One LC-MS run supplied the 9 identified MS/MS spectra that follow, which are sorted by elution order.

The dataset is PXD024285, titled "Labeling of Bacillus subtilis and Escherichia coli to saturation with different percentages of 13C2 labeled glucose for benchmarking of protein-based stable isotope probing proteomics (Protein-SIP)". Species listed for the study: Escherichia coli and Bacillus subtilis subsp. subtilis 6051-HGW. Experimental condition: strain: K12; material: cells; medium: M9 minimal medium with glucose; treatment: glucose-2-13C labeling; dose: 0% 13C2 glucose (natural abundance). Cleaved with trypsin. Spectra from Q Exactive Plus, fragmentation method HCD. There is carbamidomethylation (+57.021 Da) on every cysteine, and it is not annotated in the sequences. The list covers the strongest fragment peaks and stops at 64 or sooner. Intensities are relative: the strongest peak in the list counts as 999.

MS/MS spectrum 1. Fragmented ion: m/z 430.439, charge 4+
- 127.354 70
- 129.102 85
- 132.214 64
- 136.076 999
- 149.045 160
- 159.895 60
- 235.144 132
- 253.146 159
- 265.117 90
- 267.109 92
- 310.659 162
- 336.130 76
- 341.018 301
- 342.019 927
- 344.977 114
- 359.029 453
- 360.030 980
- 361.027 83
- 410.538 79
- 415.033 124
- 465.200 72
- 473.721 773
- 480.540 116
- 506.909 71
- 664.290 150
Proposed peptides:
- VYEDEHPNDDSSRR	90%
Calculated monoisotopic mass: 1717.7292 Da | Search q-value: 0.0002
Fragment ions: imm. Y 136.076, a2 235.144, y4++ 253.146, y5++ 310.659, y8-NH3++ 465.200, y8++ 473.721, y11++ 664.290

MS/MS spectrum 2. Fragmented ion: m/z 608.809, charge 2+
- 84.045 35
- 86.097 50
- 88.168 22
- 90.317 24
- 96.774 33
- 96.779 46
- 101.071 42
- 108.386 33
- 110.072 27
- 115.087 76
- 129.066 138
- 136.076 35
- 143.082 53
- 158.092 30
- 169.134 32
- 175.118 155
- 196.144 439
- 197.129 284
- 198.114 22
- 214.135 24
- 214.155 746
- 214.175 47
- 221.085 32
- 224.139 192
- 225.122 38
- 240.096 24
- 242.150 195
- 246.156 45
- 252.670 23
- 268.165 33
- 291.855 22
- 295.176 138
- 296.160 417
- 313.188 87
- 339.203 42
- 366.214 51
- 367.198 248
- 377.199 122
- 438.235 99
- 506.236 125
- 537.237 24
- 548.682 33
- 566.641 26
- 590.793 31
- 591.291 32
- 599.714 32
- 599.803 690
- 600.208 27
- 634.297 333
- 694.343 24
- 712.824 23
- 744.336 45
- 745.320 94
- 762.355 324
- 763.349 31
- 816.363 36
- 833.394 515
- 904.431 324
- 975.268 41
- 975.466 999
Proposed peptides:
- QIAAAQQEMAR	99%
Calculated monoisotopic mass: 1215.6030 Da | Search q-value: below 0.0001
Fragment ions: imm. E-H2O 84.045, imm. L/I 86.097, a1 101.071, internal AA-CO 115.087, internal AA 143.082, y1-NH3 158.092, y1 175.118, a2 214.155, b2-H2O 224.139, b2-NH3 225.122, b2 242.150, y2 246.156, b3-H2O 295.176, b3-NH3 296.160, b3 313.188, b4-H2O 366.214, b4-NH3 367.198, y3 377.199, b5-NH3 438.235, y4 506.236, p-H2O++ 599.803, y5 634.297, y6 762.355, y7-NH3 816.363, y7 833.394, y8 904.431, y9 975.466

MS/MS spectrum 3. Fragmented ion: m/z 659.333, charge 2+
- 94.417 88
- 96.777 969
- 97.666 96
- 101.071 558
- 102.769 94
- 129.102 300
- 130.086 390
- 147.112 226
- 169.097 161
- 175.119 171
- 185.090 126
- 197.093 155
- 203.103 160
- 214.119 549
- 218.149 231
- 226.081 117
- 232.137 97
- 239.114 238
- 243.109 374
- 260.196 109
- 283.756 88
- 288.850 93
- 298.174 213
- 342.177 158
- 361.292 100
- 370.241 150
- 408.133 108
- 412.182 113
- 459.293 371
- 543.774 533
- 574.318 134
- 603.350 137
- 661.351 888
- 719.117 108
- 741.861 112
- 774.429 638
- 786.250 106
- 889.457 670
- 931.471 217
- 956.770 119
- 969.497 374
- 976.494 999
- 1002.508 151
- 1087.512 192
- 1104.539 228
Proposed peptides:
- VNQSDISDAQIK	99%
Calculated monoisotopic mass: 1316.6572 Da | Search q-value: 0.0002
Fragment ions: imm. Q 101.071, y1-H2O 129.102, y1-NH3 130.086, y1 147.112, b2-NH3 197.093, b2 214.119, internal NQ 243.109, y2 260.196, b3 342.177, y3-H2O 370.241, b4-NH3 412.182, y4 459.293, y10-H2O++ 543.774, y5 574.318, y6 661.351, y7 774.429, y8 889.457, y9 976.494, y10 1104.539

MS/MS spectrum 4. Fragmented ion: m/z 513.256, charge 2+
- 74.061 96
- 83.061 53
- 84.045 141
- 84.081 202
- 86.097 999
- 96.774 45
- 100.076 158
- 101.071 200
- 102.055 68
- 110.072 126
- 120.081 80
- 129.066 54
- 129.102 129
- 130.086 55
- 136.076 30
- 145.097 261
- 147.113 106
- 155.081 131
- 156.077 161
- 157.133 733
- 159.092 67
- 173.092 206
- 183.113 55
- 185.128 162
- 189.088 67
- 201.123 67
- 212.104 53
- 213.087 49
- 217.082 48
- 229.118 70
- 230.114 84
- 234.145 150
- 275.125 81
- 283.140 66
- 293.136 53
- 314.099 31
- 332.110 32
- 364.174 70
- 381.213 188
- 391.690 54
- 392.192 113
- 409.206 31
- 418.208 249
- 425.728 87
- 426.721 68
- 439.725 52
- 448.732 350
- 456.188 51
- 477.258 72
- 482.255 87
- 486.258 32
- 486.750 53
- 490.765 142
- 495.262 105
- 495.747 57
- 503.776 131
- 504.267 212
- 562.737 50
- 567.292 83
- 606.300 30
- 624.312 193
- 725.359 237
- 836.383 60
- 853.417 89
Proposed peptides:
- ATQTGWFSK	99%
Calculated monoisotopic mass: 1024.4978 Da | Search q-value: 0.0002
Fragment ions: imm. T 74.061, imm. Q-NH3 84.045, imm. K-NH3 84.081, imm. Q 101.071, imm. F 120.081, y1-H2O 129.102, y1-NH3 130.086, a2 145.097, y1 147.113, b2-H2O 155.081, imm. W 159.092, b2 173.092, y2 234.145, b3-H2O 283.140, y3 381.213, y7-H2O++ 418.208, y4 567.292, y5-H2O 606.300, y5 624.312, y6 725.359, y7 853.417

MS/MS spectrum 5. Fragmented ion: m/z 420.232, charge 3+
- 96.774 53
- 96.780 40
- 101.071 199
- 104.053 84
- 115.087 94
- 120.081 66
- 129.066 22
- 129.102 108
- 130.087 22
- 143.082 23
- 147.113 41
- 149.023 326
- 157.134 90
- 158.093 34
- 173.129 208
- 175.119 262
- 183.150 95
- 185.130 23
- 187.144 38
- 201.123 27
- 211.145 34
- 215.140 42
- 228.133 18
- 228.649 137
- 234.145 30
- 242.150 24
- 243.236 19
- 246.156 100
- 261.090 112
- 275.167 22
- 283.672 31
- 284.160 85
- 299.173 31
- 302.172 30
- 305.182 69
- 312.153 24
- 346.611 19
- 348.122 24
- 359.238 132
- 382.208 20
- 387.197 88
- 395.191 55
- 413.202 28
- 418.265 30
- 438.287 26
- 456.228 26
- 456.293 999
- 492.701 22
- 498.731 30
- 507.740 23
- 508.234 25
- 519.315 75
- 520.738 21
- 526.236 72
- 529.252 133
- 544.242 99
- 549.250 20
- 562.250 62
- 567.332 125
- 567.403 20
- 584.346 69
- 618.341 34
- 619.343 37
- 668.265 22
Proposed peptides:
- MESLTLQPIAR	99%
Calculated monoisotopic mass: 1257.6751 Da | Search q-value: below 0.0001
Fragment ions: imm. Q 101.071, imm. M 104.053, internal IA-CO 157.134, y1-NH3 158.093, internal SL-CO 173.129, y1 175.119, internal PI-CO 183.150, internal IA 185.130, internal LT-CO 187.144, internal SL 201.123, internal PI 211.145, internal LT 215.140, y4++ 228.649, internal LQ 242.150, y2 246.156, b2 261.090, internal SLT-H2O 284.160, internal SLT 302.172, b3 348.122, y3 359.238, y4 456.293, b5-H2O 544.242, b5 562.250, y5-NH3 567.332, y5 584.346
Probable co-eluting peptide: INALETVTIASK [z=3] - y1 147.113, b2 228.133, y2 234.145, b3 299.173, y3 305.182, y4 418.265, y5 519.315

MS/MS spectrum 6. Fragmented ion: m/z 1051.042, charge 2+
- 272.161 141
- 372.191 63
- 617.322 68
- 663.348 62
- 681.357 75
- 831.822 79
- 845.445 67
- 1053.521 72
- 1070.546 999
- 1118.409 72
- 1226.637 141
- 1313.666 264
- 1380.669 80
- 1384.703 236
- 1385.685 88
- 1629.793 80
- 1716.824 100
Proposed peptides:
- TGLLSSSAASGVPQVENLENK	90%
Calculated monoisotopic mass: 2100.0699 Da | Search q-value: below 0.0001
Fragment ions: b3 272.161, y3-H2O 372.191, y5 617.322, internal PQVENL 681.357, y7 845.445, y9-NH3 1053.521, y9 1070.546, y11 1226.637, y12 1313.666, y13 1384.703, y16 1629.793, y17 1716.824

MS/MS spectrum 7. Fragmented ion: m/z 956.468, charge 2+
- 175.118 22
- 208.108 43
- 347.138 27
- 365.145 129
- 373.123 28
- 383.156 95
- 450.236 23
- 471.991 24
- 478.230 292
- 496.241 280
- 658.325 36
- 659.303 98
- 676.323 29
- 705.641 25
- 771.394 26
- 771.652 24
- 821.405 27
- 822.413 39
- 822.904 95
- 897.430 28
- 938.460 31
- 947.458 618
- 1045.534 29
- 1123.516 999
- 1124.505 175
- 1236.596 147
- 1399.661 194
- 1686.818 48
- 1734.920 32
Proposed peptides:
- QPSSLYIPESWQSFSR	90%
Calculated monoisotopic mass: 1910.9163 Da | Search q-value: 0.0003
Fragment ions: y1 175.118, b2-H2O 208.108, b4-NH3 383.156, b5-NH3 496.241, b6-H2O 658.325, b6-NH3 659.303, b6 676.323, b7-H2O 771.394, y7 897.430, p-H2O++ 947.458, y9 1123.516, y10 1236.596, y11 1399.661, y14 1686.818

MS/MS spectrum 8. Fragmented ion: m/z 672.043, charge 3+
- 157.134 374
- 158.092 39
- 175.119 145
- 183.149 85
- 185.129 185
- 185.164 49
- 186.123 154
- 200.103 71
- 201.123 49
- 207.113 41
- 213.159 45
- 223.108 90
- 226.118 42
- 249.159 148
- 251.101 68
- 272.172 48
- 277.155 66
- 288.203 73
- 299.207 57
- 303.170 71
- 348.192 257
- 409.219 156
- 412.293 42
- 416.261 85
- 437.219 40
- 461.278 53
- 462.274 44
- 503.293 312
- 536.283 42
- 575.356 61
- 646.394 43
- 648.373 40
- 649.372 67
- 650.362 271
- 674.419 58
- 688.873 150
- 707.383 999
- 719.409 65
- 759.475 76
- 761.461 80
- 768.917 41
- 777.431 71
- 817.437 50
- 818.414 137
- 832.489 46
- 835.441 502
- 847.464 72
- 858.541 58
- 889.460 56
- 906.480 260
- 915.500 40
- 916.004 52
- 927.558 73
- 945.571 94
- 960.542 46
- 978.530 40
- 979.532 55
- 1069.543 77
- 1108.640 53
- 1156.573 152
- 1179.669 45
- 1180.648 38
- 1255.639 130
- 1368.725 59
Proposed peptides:
- ALYLGKIVSYAQGFSQLR	99%
Calculated monoisotopic mass: 2013.1047 Da | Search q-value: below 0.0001
Fragment ions: a2 157.134, y1-NH3 158.092, y1 175.119, b2 185.129, internal IV-CO 185.164, internal GK 186.123, internal AQ 200.103, internal IV 213.159, internal SY-CO 223.108, internal LY-CO 249.159, internal SY 251.101, internal LY 277.155, y2 288.203, internal LGK 299.207, b3 348.192, y7-H2O++ 409.219, internal LGKI 412.293, y3 416.261, b4 461.278, internal YLGK 462.274, y4 503.293, b6 646.394, y5 650.362, y6 707.383, b7 759.475, y14-NH3++ 768.917, y14++ 777.431, y7-H2O 817.437, y7-NH3 818.414, y7 835.441, b8 858.541, y8-NH3 889.460, y8 906.480, y16++ 915.500, y16++ iso1 916.004, b9-H2O 927.558, b9 945.571, y9 1069.543, b10 1108.640, y10 1156.573, b11 1179.669, y11 1255.639, y12 1368.725

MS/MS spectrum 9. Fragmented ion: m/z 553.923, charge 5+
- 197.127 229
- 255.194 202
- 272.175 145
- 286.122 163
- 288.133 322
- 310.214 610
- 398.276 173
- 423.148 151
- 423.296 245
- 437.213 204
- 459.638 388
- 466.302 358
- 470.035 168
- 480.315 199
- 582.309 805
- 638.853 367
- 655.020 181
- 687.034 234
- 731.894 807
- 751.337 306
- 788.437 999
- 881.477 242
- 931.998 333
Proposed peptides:
- VKPVLLGPVTWLWLGKVKGEQFDR	90%
Calculated monoisotopic mass: 2764.5792 Da | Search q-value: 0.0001
Fragment ions: internal PV 197.127, internal TW 288.133, internal PVL 310.214, internal LGKV 398.276, internal PVLL 423.296, y3 437.213, internal PVLLG 480.315, y10++ 582.309, y11++ 638.853, y17+++ 687.034, y12++ 731.894, y6 751.337, y13++ 788.437, y14++ 881.477, y15++ 931.998